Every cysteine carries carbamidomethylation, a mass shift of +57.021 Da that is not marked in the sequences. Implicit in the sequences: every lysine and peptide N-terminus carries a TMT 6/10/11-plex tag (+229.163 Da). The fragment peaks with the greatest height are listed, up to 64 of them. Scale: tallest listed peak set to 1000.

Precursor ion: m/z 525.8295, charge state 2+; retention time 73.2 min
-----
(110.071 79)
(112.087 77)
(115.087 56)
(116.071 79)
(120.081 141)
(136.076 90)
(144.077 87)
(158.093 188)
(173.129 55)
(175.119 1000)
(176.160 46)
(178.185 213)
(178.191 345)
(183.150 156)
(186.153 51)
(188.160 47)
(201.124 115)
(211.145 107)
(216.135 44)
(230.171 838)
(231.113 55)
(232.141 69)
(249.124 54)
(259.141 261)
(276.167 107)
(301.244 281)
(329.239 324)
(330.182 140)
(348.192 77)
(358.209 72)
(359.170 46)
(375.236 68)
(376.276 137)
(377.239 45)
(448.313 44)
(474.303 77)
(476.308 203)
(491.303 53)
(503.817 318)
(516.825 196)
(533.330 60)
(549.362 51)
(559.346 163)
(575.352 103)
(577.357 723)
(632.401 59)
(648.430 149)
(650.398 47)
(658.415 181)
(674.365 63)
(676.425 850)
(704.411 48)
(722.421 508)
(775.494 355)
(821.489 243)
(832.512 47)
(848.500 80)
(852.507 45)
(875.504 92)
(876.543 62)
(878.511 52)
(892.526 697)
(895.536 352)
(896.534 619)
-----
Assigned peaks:
R-NH3 immonium	112.087
F immonium	120.081
y1-NH3+	158.093
int(TV-CO)	173.129
y1+	175.119
int(TV)	201.124
cleaved tag	230.171
int(FT-H2O)	231.113
int(FT)	249.124
y2-NH3+	259.141
y2+	276.167
a1+	301.244
b1+	329.239
int(FTV-H2O)	330.182
int(FTV)	348.192
y3-NH3+	358.209
y3+	375.236
a2+	448.313
y4+	474.303
b2+	476.308
precursor-H2O++	516.825
a3+	549.362
b3-H2O+	559.346
y5+	575.352
b3+	577.357
a4+	648.430
b4-H2O+	658.415
b4+	676.425
y6-H2O+	704.411
y6+	722.421
b5+	775.494
b6+	876.543
Proposed sequence: VFTVVTR, confident
Molecular formula: C46[13C]4H84N11[15N]O12 | Share of listed intensity explained: 63% | Cleavages seen: 6 of 6 | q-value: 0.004 | Organism: Homo sapiens | Measured neutral mass: 1049.644 Da | Specificity: one end was not made by the enzyme | Order not shown by the fragments: none

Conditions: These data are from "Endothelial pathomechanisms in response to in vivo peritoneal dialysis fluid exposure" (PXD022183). The sample comes from Homo sapiens. Protease: trypsin. Fragmentation: HCD; instrument: Q Exactive.